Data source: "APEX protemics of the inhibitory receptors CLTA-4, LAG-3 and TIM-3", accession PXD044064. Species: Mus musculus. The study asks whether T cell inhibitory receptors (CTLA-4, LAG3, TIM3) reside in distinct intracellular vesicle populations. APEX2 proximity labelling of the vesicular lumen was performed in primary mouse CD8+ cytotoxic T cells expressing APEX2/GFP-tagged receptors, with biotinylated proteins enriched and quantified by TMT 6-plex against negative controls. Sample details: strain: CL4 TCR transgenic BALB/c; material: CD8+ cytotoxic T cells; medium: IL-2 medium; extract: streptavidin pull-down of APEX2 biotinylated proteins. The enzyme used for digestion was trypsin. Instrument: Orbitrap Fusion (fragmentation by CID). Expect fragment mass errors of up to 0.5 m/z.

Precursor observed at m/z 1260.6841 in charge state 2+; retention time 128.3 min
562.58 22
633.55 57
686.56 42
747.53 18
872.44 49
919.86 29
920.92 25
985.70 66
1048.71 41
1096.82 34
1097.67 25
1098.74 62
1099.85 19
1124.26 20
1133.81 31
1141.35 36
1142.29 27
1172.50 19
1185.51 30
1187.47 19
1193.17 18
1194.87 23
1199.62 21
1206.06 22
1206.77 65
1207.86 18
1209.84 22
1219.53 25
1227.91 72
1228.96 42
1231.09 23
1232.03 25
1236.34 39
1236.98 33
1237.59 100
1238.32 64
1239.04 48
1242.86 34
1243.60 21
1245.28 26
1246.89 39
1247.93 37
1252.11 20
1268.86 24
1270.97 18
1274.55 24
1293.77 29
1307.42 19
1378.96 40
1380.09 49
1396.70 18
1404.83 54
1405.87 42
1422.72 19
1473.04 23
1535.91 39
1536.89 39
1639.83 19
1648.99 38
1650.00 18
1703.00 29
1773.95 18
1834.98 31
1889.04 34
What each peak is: 562.58: y2 +WK(+229.16), 633.55: y3 +A, 747.53: y4 +N, 1048.71: y7 +TEA, 1206.77: y9 +GT, 1293.77: y10 +S, 1422.72: y11 +T(+27.99), 1535.91: y12 +L, 1648.99: y13 +L, 1834.98: y14 +W, 686.56: b4, 985.70: b6 +WL, 1098.74: b7 +L, 1227.91: b8 +T(+27.99), 1473.04: b11 +SGT, 1703.00: b13 +TE, 1773.95: b14 +A, 1209.84: b8-H2O, 1252.11: parent-H2O 2+, 1099.85: b7 iso1, 1207.86: y9 iso1, 1228.96: b8 iso1, 1536.89: y12 iso1, 1650.00: y13 iso1
Top candidate: (+229.16)-INTQWLLT(+27.99)SGTTEANAWK(+229.16)
Probability correct: 0.80
Competing matches: (+229.16)-INTQWLLTS(+27.99)GTTEANAWK(+229.16) 0.10
Protein's organism: Streptomyces avidinii
Neutral mass: 2519.354 Da